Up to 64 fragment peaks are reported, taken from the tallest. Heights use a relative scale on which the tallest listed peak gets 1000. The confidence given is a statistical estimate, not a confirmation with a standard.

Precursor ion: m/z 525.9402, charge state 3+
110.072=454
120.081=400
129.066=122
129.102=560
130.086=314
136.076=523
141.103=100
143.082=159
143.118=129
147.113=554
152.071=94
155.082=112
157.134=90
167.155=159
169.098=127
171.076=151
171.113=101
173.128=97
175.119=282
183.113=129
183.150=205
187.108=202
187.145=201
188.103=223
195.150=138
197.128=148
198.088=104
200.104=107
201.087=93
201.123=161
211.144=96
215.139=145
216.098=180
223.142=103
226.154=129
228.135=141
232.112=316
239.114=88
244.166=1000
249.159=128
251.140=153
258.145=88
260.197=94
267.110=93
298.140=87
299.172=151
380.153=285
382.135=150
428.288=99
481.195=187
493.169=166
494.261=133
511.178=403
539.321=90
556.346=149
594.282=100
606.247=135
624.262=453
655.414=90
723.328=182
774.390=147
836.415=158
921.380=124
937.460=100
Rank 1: EDHELPAEVQALPK (0.99)
Modifications: none | Calculated monoisotopic mass: 1574.7940 Da | Bond coverage: 8 of 13 | Order taken from the database: E1-H3, P6-E8, A11-L12
Interpreted peaks: 147.11 y1, 244.17 y2, 428.29 y4, 556.35 y5, 655.41 y6, 382.14 b3, 511.18 b4, 624.26 b5, 129.10 y1-H2O, 130.09 y1-NH3, 226.15 y2-H2O, 539.32 y5-NH3, 493.17 b4-H2O, 606.25 b5-H2O, 298.14 internal-PAE, 299.17 internal-VQA, 110.07 imm H

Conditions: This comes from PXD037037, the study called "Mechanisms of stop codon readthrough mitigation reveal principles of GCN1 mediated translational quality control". The study covers Caenorhabditis elegans and Homo sapiens. Protease for the digest: trypsin. The mass spectrometer used was Q Exactive HF, with HCD as the fragmentation method.